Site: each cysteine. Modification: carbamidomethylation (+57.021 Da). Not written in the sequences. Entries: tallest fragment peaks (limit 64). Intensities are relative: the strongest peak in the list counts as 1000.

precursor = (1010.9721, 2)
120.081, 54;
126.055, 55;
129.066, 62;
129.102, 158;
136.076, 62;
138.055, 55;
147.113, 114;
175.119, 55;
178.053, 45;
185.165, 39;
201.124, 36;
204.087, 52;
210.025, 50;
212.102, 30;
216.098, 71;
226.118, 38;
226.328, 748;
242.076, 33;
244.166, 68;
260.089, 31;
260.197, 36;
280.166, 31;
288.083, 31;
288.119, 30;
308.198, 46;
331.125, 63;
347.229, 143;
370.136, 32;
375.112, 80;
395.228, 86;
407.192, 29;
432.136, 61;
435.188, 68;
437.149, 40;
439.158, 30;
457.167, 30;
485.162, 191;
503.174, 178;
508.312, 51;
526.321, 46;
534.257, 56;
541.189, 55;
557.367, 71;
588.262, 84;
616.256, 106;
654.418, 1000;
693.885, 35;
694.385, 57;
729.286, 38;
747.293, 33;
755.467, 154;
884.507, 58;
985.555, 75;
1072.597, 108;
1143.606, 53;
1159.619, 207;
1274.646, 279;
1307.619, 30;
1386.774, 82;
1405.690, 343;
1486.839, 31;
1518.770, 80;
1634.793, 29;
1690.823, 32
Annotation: b2 at 129.066 | y1-H2O at 129.102 | y1 at 147.113 | internal IS at 201.124 | b3 at 216.098 | internal GSD-H2O at 242.076 | internal GSD at 260.089 | y2 at 260.197 | internal DGD at 288.083 | internal PPI at 308.198 | b4 at 331.125 | y3 at 347.229 | b5-H2O at 370.136 | internal SDGD at 375.112 | internal PPIS at 395.228 | b6-H2O at 485.162 | b6 at 503.174 | internal PPISI at 508.312 | y5 at 557.367 | a7 at 588.262 | b7 at 616.256 | y6 at 654.418 | b8-H2O at 729.286 | b8 at 747.293 | y7 at 755.467 | y8 at 884.507 | y9 at 985.555 | y10 at 1072.597 | y11 at 1159.619 | y12 at 1274.646 | y13 at 1405.690 | y14 at 1518.770 | y16 at 1690.823
Candidates:
1) AGSDGDIMDSSTETPPISIK - 99%
Mods: none
Precursor error: -0.5 ppm
Matched intensity: 66%
Backbone bonds with an ion: 16 of 19
Observed mass: 2019.930 Da
Residues whose order the peaks leave open: A1-G2, G5-D6, P16-I17

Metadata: The sample was sourced from Rattus norvegicus. For digestion, trypsin was used. Acquisition instrument: Orbitrap Exploris 480.